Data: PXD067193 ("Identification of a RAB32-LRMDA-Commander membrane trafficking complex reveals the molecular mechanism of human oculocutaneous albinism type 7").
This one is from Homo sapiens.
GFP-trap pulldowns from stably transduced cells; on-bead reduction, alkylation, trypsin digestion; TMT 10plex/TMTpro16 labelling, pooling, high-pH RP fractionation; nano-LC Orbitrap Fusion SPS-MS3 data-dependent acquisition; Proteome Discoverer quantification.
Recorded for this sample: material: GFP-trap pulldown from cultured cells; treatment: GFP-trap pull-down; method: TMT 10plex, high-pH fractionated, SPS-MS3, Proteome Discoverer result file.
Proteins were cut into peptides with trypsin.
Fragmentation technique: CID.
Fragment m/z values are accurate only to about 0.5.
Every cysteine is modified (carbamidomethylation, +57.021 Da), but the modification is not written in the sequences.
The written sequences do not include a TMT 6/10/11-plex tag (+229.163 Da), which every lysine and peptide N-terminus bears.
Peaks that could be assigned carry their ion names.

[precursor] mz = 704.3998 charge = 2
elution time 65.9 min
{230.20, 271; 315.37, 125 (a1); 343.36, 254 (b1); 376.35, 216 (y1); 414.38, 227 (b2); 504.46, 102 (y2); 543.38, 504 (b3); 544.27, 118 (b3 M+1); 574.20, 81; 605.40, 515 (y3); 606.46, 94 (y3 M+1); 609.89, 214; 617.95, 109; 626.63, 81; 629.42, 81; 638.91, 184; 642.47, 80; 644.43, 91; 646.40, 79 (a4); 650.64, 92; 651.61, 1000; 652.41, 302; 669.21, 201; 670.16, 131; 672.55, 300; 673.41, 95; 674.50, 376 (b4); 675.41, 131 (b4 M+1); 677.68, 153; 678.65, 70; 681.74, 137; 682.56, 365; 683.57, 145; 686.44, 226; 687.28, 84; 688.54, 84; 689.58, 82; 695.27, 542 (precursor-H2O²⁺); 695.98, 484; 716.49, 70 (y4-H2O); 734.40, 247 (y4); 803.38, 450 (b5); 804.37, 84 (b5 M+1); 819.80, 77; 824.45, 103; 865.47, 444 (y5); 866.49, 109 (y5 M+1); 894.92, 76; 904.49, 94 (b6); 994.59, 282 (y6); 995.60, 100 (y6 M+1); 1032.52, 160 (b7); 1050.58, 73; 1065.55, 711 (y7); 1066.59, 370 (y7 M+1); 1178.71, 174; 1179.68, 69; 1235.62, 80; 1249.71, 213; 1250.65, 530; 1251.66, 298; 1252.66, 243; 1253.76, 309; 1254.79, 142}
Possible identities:
1. IAEMETQK [0.99]
Precursor error: +0.4 ppm | Matched intensity: 46% | Bonds covered: 7 of 7 | Order taken from the database: none